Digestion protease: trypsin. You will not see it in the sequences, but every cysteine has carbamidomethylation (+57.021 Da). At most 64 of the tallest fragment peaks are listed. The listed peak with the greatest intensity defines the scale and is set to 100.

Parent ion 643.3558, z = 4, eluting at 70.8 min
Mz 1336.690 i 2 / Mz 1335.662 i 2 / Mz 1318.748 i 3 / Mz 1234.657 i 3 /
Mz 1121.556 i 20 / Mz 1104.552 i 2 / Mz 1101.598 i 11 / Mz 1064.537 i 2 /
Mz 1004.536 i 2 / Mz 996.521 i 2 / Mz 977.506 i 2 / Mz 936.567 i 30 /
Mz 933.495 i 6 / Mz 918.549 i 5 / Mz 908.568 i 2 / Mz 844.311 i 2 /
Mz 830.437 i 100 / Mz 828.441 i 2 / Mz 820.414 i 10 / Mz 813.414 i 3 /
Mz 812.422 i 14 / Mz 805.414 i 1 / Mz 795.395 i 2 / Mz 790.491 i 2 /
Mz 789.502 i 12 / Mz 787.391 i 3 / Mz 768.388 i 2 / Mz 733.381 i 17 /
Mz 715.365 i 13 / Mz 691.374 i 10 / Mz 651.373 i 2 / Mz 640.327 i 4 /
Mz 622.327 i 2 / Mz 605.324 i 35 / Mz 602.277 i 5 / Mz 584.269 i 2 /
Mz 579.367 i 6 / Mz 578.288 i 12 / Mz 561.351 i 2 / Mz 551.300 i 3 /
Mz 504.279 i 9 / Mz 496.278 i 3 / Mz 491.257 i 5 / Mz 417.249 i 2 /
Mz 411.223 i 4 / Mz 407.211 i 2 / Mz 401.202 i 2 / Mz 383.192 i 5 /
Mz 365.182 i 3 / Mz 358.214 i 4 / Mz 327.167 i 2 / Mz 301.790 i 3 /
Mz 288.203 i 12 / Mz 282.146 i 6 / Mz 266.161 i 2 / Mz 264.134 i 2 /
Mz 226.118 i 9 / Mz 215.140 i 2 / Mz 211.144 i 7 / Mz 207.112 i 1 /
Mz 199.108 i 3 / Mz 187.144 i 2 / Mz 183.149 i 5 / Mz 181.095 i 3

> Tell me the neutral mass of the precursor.
The calculation (m/z − 1.00728) × 4 returns 2569.394 Da.

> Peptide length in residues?
Residues: 23.

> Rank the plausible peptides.
KHLSLPLFPTTTIGSFPQTSEIR (99%)

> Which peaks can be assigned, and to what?
int. LP-CO	183.149
int. TI-CO	187.144
int. PT	199.108
int. LP	211.144
int. TI	215.140
int. PQ	226.118
b_2	266.161
y_2	288.203
int. PQT	327.167
int. PLF	358.214
int. PTTT	401.202
y_7-NH3++	407.211
y_3	417.249
y_4	504.279
b_5-H2O	561.351
b_5	579.367
y_5	605.324
y_6-H2O	715.365
y_6	733.381
b_7	789.502
y_7-H2O	812.422
y_7-NH3	813.414
y_7	830.437
a_8	908.568
b_8-H2O	918.549
b_8	936.567
y_8	977.506
y_18++	996.521
y_9	1064.537
y_10-NH3	1104.552
y_10	1121.556
y_11	1234.657
b_12-H2O	1318.748
Probable second peptide in the scan: ISQASDIIPALEISSQTR [z=3] - y_4 491.257, y_5 578.288, b_6 602.277, y_6 691.374, y_7 820.414, b_8 828.441, y_8 933.495, y_9 1004.536, y_10 1101.598